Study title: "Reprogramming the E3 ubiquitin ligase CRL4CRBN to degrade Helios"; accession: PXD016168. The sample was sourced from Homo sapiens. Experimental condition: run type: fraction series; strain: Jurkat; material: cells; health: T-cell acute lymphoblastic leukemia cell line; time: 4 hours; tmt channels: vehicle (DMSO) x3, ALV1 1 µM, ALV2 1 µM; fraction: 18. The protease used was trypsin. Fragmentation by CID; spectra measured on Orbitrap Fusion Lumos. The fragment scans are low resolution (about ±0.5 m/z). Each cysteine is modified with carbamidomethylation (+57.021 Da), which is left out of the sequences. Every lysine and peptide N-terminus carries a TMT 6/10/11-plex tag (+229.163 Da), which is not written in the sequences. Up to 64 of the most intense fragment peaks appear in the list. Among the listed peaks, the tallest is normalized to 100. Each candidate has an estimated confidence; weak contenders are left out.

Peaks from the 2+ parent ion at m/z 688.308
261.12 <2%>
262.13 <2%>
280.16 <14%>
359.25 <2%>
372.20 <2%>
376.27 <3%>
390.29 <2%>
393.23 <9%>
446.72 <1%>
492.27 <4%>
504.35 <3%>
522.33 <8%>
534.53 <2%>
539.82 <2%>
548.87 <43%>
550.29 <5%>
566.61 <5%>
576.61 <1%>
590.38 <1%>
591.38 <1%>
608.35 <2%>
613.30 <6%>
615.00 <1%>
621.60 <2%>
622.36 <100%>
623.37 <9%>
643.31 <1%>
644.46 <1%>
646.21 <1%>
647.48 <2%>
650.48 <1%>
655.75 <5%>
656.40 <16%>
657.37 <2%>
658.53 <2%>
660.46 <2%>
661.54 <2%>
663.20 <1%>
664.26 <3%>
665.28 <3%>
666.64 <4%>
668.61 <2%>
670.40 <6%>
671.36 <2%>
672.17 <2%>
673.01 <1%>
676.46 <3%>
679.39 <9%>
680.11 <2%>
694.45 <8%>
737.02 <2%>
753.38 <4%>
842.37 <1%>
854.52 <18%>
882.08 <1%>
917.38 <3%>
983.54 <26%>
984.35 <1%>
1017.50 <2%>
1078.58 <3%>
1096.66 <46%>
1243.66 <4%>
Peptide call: EYTACELM[+15.9949]N, probability 99%
Formula: C54[13C]4H91N12[15N]O21S2
Theoretical neutral mass: 1374.5998 Da
Explained intensity: 40%
Bond coverage: 5 of 8
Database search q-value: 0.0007
Protein match: Phenylalanine--tRNA ligase beta subunit (FARSB, Q9NSD9)
Position in protein: 191-199
Species: Homo sapiens
Measured neutral mass: 1374.601 Da
Termini: one end was not made by the enzyme
Stretches of unproven order: E1-T3, C5-E6
Identified fragments: 280.16 [y2], 393.23 [y3], 753.38 [y6], 623.37 [b3], 694.45 [b4], 983.54 [b6], 1096.66 [b7], 1243.66 [b8], 376.27 [y3-NH3], 664.26 [y5-H2O], 665.28 [y5-NH3], 676.46 [b4-H2O], 1078.58 [b7-H2O], 522.33 [y4 or b2], 854.52 [b5 or y7], 679.39 [prec-H2O²⁺], 984.35 [b6 iso1]